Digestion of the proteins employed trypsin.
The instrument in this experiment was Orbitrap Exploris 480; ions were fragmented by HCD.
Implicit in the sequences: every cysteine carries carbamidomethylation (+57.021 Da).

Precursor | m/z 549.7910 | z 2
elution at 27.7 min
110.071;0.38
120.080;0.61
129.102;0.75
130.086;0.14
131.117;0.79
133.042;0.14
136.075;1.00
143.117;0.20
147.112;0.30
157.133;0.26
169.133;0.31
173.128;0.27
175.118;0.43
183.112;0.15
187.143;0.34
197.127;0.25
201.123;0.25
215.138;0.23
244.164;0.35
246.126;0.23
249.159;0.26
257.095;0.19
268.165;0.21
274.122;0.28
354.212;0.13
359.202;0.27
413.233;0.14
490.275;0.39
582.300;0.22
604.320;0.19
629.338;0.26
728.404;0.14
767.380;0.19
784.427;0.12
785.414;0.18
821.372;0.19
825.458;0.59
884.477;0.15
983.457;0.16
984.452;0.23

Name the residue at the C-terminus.
K, that is, lysine.

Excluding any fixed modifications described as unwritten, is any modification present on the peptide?
None.

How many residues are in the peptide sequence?
Its length is 9 residues.

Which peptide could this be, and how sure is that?
ICPVAWQPK
Probability: 99%
Runners-up: nothing close

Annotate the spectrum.
129.102 [y1-H2O], 825.458 [y7], 244.164 [y2], 147.112 [y1], 274.122 [b2], 629.338 [y5], 246.126 [a2], 582.300 [int PVAWQ], 268.165 [int PVA], 130.086 [y1-NH3], 728.404 [y6], 133.042 [Imm-C(cam)], 413.233 [y7++], 354.212 [y3-H2O]